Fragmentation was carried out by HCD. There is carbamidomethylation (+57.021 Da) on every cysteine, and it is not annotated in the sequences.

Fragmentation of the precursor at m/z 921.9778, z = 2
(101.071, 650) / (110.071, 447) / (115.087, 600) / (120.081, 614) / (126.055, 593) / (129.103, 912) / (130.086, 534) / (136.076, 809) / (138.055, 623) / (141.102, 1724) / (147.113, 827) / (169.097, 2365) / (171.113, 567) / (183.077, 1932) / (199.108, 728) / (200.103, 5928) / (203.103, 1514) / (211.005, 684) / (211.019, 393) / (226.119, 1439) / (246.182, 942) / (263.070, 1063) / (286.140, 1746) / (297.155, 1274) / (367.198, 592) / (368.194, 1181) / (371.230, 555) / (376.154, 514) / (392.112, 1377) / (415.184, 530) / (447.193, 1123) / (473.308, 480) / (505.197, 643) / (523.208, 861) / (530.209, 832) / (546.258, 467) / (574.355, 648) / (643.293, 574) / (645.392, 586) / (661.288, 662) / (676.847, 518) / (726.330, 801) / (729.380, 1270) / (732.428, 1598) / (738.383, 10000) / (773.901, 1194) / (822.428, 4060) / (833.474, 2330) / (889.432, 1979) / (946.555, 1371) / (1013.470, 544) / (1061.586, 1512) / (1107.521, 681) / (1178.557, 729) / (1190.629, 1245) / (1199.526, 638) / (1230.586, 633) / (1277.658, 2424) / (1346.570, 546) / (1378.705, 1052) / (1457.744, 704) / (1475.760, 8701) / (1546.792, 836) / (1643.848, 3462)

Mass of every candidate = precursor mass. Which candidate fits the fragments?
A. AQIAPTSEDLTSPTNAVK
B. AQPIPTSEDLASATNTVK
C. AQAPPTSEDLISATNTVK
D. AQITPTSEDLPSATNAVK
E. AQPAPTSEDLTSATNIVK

E - AQPAPTSEDLTSATNIVK.

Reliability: 0.99
Ions assigned: 738.383 = y14++ | 1475.760 = y14+ | 200.103 = b2+ | 822.428 = y16++ | 1643.848 = y16+ | 1277.658 = y12+ | 169.097 = int. PA | 833.474 = y8+ | 183.077 = b2-NH3+ | 286.140 = int. PTS | 141.102 = int. PA-CO | 732.428 = y7+ | 1061.586 = y10+ | 226.119 = int. QP | 946.555 = y9+ | 297.155 = b3+ | 729.380 = y14-H2O++ | 1190.629 = y11+ | 773.901 = y15++ | 368.194 = b4+ | 1378.705 = y13+ | 246.182 = y2+ | 129.103 = y1-H2O+ | 1546.792 = y15+ | 530.209 = int. PTSED | 147.113 = y1+ | 199.108 = int. PT | 1457.744 = y14-H2O+ | 101.071 = imm. Q | 574.355 = y5+ | 367.198 = int. PAPT | 645.392 = y6+ | 643.293 = int. PTSEDL | 171.113 = int. PT-CO | 130.086 = y1-NH3+ | 415.184 = int. PTSE | 473.308 = y4+